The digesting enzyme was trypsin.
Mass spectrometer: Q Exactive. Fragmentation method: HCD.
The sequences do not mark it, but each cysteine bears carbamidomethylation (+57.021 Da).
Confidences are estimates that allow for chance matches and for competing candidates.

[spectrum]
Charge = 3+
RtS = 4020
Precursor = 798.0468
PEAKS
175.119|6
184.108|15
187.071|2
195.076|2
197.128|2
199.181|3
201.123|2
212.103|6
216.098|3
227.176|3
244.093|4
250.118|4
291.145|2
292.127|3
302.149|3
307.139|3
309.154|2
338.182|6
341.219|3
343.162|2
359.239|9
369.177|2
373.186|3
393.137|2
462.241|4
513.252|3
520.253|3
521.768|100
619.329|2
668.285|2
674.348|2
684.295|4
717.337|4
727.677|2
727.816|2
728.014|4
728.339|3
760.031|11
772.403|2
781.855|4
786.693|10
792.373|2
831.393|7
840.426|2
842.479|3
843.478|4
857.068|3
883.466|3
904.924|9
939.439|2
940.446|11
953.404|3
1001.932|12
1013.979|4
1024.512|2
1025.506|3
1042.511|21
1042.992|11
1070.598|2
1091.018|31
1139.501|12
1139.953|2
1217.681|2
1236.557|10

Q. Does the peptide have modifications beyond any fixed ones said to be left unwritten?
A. Nope.

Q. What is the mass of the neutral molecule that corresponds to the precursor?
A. It is 2391.119 Da, since (m/z − 1.00728) × 3 gives that value.

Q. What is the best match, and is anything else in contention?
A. {"NPPGFAFVEFEDPRDAEDAIR": "high, 99%"}

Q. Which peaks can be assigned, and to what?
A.
mz,ion
175.119,y1
184.108,a2
187.071,int. DA
195.076,b2-NH3
212.103,b2
291.145,b3-H2O
292.127,b3-NH3
302.149,int. PGF
309.154,b3
359.239,y3
373.186,int. PGFA
520.253,int. PGFAF
521.768,y9^2
674.348,y6
684.295,int. PRDAED
717.337,y12^2
727.677,y19^3
728.014,y19^3 M+1
760.031,y20^3
781.855,y13^2
792.373,precursor-NH3^3
831.393,y14^2
904.924,y15^2
940.446,y16^2
1013.979,y17^2
1024.512,y9-H2O
1025.506,y9-NH3
1091.018,y19^2